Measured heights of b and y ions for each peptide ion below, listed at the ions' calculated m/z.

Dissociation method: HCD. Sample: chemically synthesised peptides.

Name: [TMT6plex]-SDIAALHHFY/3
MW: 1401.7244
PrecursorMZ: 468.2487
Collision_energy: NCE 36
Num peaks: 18
182.081 5 y1
302.137 1 y4²⁺
317.202 3 b1
329.150 4 y2
358.679 1 y5²⁺
432.229 100 b2
466.208 15 y3
469.269 3 b7²⁺
537.798 1 b8²⁺
545.313 48 b3
603.267 6 y4
616.350 34 b4
687.387 27 b5
716.352 3 y5
787.389 4 y6
800.472 23 b6
858.426 1 y7
937.530 7 b7

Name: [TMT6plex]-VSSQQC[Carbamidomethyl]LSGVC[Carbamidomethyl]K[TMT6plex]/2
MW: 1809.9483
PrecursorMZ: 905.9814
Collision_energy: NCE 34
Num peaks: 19
329.239 100 b1
376.276 67 y1
416.271 41 b2
503.303 33 b3
536.306 89 y2
631.361 38 b4
635.375 15 y3
692.396 52 y4
759.420 38 b5
779.428 67 y5
892.512 28 y6
919.451 35 b6
1032.535 20 b7
1052.543 27 y7
1119.567 15 b8
1176.588 10 b9
1275.656 9 b10
1395.692 6 y10
1482.724 15 y11

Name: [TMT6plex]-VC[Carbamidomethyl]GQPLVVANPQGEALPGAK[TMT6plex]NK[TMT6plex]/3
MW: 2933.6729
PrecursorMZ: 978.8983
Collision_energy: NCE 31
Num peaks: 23
329.239 6 b1
376.276 22 y1
536.848 44 y6²⁺
593.390 11 y7²⁺
628.908 6 y8²⁺
674.349 33 b4
721.940 11 y10²⁺
834.496 39 y12²⁺
884.486 22 b6
891.517 17 y13²⁺
927.036 11 y14²⁺
976.570 6 y15²⁺
983.555 33 b7
1072.688 100 y6
1082.623 33 b8
1131.173 17 y18²⁺
1153.660 28 b9
1185.772 11 y7
1256.809 11 y8
1267.703 56 b10
1303.728 6 y21²⁺
1442.873 11 y10
1667.984 11 y12

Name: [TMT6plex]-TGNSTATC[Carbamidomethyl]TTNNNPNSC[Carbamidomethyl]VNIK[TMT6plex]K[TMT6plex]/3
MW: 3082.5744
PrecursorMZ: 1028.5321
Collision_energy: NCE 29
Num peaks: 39
331.218 6 b1
367.270 5 y2²⁺
376.276 27 y1
423.812 6 y3²⁺
480.834 13 y4²⁺
502.282 6 b3
530.368 3 y5²⁺
589.314 7 b4
610.383 9 y6²⁺
653.899 14 y7²⁺
690.362 16 b5
733.534 25 y2
759.447 100 y9²⁺
761.399 25 b6
816.469 21 y10²⁺
846.618 9 y3
862.447 25 b7
873.490 13 y11²⁺
930.512 12 y12²⁺
960.661 26 y4
981.036 8 y13²⁺
1031.559 7 y14²⁺
1059.729 11 y5
1111.575 8 y15²⁺
1123.525 14 b9
1162.099 7 y16²⁺
1197.617 5 y17²⁺
1219.760 18 y6
1224.573 13 b10
1291.657 3 y19²⁺
1306.792 19 y7
1338.616 14 b11
1354.660 9 b21²⁺
1377.189 4 y21²⁺
1420.835 11 y8
1452.659 17 b12
1517.887 40 y9
1566.702 32 b13
1631.930 5 y10

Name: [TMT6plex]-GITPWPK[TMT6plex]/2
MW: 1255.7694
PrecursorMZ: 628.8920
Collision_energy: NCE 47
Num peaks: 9
287.192 49 b1
376.276 18 y1
400.276 35 b2
473.328 100 y2
501.323 27 b3
598.376 1 b4
659.408 4 y3
756.461 14 y4
784.456 3 b5

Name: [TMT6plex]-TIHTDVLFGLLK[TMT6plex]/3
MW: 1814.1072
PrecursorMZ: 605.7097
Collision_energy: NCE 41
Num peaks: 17
291.184 14 b3²⁺
331.218 5 b1
341.708 8 b4²⁺
376.276 21 y1
399.221 100 b5²⁺
444.302 19 b2
448.756 16 b6²⁺
489.360 19 y2
505.298 3 b7²⁺
581.361 7 b3
602.444 6 y3
659.465 19 y4
682.409 1 b4
797.435 11 b5
806.534 14 y5
896.504 3 b6
919.618 3 y6

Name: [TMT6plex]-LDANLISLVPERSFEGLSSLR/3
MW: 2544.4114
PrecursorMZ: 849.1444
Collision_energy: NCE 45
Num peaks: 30
175.119 51 y1
288.203 6 y2
343.254 15 b1
375.235 4 y3
458.281 48 b2
462.267 5 y4
529.318 23 b3
575.351 3 y5
576.312 5 y10²⁺
632.373 22 y6
643.361 100 b4
689.360 4 y12²⁺
738.894 1 y13²⁺
756.445 59 b5
761.415 5 y7
795.436 2 y14²⁺
838.952 1 y15²⁺
869.529 14 b6
895.494 1 y16²⁺
908.484 5 y8
956.561 16 b7
986.041 2 b16²⁺
995.516 14 y9
1009.057 1 y18²⁺
1044.576 4 y19²⁺
1069.646 3 b8
1102.089 1 y20²⁺
1168.714 2 b9
1186.157 1 b20²⁺
1377.712 1 y12

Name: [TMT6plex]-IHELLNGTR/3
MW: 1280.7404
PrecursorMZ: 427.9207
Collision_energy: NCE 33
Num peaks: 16
175.119 17 y1
240.660 59 b2²⁺
276.167 3 y2
305.182 100 b3²⁺
333.188 30 y3
343.254 50 b1
361.724 30 b4²⁺
418.266 2 b5²⁺
447.231 71 y4
470.254 2 y8²⁺
480.313 82 b2
560.315 68 y5
609.356 63 b3
673.399 26 y6
722.440 14 b4
802.442 8 y7

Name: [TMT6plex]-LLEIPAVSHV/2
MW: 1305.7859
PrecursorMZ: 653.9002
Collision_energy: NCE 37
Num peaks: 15
255.145 70 y2
342.177 38 y3
343.254 19 b1
441.246 5 y4
456.338 16 b2
512.283 1 y5
585.381 90 b3
595.361 4 b9²⁺
609.336 10 y6
698.465 100 b4
722.420 1 y7
795.518 6 b5
866.555 34 b6
965.623 14 b7
1052.655 15 b8

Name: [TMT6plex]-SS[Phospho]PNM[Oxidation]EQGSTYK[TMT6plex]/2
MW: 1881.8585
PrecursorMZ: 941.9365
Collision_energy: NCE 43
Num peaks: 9
317.202 100 b1
484.201 17 b2
539.339 90 y2
640.387 46 y3
695.296 8 b4
727.419 32 y4
784.440 57 y5
912.499 24 y6
1041.541 15 y7

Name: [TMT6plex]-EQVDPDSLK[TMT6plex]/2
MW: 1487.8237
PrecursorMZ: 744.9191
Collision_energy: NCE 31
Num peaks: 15
359.213 13 b1
376.276 13 y1
487.271 13 b2
489.360 3 y2
576.392 39 y3
586.340 12 b3
691.419 2 y4
701.367 100 b4
788.472 92 y5
903.498 12 y6
913.446 24 b6
1000.478 2 b7
1002.567 5 y7
1113.562 5 b8
1130.625 6 y8

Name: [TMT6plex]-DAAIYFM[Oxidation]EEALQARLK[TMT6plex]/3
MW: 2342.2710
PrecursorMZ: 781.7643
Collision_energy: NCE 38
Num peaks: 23
323.234 2 y3²⁺
345.197 69 b1
358.753 4 y4²⁺
376.276 45 y1
416.234 43 b2
422.782 3 y5²⁺
479.324 4 y6²⁺
487.271 100 b3
489.360 25 y2
514.843 23 y7²⁺
579.364 14 y8²⁺
600.355 85 b4
643.885 7 y9²⁺
645.461 2 y3
716.498 5 y4
763.419 53 b5
844.557 7 y5
910.487 16 b6
957.641 4 y6
1028.678 9 y7
1157.720 6 y8
1286.763 5 y9
1968.010 2 b15

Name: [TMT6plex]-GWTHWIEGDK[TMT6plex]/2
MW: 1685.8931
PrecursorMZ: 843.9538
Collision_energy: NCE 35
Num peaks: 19
287.192 26 b1
376.276 100 y1
473.271 33 b2
491.303 7 y2
548.324 38 y3
557.298 8 y7²⁺
574.319 44 b3
677.367 39 y4
711.378 61 b4
790.451 49 y5
897.457 41 b5
976.530 51 y6
1010.541 23 b6
1113.589 28 y7
1139.583 18 b7
1196.605 5 b8
1214.637 14 y8
1311.632 29 b9
1400.716 4 y9